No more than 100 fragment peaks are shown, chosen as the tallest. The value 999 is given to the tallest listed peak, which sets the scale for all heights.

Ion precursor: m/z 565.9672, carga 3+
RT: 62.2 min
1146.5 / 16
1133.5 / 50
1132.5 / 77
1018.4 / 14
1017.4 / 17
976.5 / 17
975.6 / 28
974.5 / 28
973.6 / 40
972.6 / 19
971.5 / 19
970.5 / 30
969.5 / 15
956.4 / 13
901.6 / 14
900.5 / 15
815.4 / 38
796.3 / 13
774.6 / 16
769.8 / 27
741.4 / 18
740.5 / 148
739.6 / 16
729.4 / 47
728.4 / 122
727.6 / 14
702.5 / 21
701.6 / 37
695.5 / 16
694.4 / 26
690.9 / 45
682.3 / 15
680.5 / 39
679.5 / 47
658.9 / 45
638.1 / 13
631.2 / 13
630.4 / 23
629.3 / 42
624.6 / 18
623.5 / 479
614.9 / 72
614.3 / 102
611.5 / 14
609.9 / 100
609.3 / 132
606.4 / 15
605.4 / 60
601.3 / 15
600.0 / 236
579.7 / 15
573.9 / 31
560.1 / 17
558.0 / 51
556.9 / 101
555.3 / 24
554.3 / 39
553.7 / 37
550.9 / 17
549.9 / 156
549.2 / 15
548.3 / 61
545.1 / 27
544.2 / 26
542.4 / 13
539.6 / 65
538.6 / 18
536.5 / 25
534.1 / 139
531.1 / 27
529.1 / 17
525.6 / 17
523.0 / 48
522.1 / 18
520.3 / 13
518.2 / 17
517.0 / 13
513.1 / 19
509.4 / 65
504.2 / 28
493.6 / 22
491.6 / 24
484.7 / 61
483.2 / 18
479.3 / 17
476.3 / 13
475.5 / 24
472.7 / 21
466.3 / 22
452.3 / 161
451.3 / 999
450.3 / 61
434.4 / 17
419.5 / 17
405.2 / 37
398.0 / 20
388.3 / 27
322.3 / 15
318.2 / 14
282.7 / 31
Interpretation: TNHIYVSSDDIK(tmtpro) (0.99)
Modified residues: a TMTpro tag on K12
Elemental formula: C68[13C]7H119N17[15N]2O25
Species: Homo sapiens
Neutral mass: 1694.880 Da
Ions assigned:
  451.3 y1
  452.3 y1 13C
  466.3 b4
  509.4 b9(2+)
  534.1 y7(2+)
  614.3 b11-18(2+)
  623.5 b11(2+)
  629.3 b5
  679.5 y3
  728.4 b6
  729.4 b6 13C
  815.4 b7
  1132.5 b10
  1133.5 b10 13C

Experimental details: This sample is of Homo sapiens origin. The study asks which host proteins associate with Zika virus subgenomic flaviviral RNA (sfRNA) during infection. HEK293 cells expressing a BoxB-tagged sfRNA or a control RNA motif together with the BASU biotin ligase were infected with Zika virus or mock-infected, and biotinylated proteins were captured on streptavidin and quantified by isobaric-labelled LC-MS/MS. Recorded for this sample: strain: HEK293; material: streptavidin pulldown of cell lysate; extract: biotinylated proteins (BASU proximity labelling, streptavidin enrichment); mixed conditions: ZIKV sfRNA-BoxB or control RNA motif, Zika virus or mock infection. The proteins were cleaved with trypsin. Recorded with CID fragmentation (instrument: Q Exactive HF). Fragment tolerance: 0.5 m/z.